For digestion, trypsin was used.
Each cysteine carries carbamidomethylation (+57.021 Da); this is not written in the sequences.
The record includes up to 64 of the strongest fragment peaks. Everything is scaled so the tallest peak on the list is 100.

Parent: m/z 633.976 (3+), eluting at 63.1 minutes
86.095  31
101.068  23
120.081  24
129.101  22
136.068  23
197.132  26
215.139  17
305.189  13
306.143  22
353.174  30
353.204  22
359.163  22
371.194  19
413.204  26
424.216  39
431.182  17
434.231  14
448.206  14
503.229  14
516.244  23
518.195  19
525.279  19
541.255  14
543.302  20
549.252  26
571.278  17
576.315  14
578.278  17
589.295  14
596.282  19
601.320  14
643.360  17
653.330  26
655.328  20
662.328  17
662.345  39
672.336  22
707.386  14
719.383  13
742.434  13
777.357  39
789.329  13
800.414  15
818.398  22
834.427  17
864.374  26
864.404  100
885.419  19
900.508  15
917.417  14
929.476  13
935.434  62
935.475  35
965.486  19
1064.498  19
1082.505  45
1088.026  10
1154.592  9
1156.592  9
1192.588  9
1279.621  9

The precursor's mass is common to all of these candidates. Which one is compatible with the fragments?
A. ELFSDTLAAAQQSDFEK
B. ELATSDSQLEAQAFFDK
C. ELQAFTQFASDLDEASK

Result: C, ELQAFTQFASDLDEASK.

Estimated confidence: 0.99
Fragment annotation: 864.404 = y8; 935.434 = y9; 1082.505 = y10; 424.216 = b4-H2O; 777.357 = y7; 86.095 = imm. L/I; 549.252 = y5; 120.081 = imm. F; 306.143 = FAS internal; 818.398 = b7; 129.101 = y1-H2O; 672.336 = b6-H2O; 371.194 = b3; 965.486 = b8; 1064.498 = y10-H2O; 215.139 = a2; 431.182 = SDLD internal; 571.278 = b5-H2O; 662.328 = y6; 434.231 = y4; 589.295 = b5; 917.417 = y9-H2O